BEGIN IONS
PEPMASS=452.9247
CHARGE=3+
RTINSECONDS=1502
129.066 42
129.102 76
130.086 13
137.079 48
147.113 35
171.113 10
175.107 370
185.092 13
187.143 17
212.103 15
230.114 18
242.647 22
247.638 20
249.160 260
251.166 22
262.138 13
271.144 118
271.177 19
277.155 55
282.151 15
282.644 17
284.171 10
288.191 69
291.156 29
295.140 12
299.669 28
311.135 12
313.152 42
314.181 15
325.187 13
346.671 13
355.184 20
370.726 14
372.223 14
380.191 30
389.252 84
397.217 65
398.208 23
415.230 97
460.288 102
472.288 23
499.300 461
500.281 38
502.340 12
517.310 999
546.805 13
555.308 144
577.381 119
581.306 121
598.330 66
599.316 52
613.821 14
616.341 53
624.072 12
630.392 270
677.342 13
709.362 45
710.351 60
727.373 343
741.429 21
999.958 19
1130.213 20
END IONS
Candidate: KGQTPSQIGATLR
How sure: 99%
Theoretical neutral mass: 1355.7521 Da
Error: +0.1 ppm
Share of listed intensity explained: 63%
Bond coverage: 7 of 12
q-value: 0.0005
Protein match: 40S ribosomal protein S15 (PF3D7_1358800, Q8IDB0)
Protein positions: 43-55
Taxon: Plasmodium falciparum
Explained peaks: {"389.252": "y3", "460.288": "y4", "517.310": "y5", "630.392": "y6", "314.181": "b3", "415.230": "b4", "599.316": "b6", "727.373": "b7", "271.177": "y2-NH3", "372.223": "y3-NH3", "499.300": "y5-H2O", "500.281": "y5-NH3", "741.429": "y7-NH3", "370.726": "y7-H2O²⁺", "397.217": "b4-H2O", "398.208": "b4-NH3", "247.638": "b5-H2O²⁺", "581.306": "b6-H2O", "291.156": "b6-H2O²⁺", "709.362": "b7-H2O", "710.351": "b7-NH3", "355.184": "b7-H2O²⁺", "129.066": "GA internal", "171.113": "IG internal", "185.092": "PS internal", "212.103": "QT-H2O internal", "230.114": "QT internal", "295.140": "PSQ-H2O internal", "313.152": "PSQ internal"}

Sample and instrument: Species: Plasmodium falciparum 3D7. Proteolysis was carried out with trypsin. Note that the instrument was Q Exactive.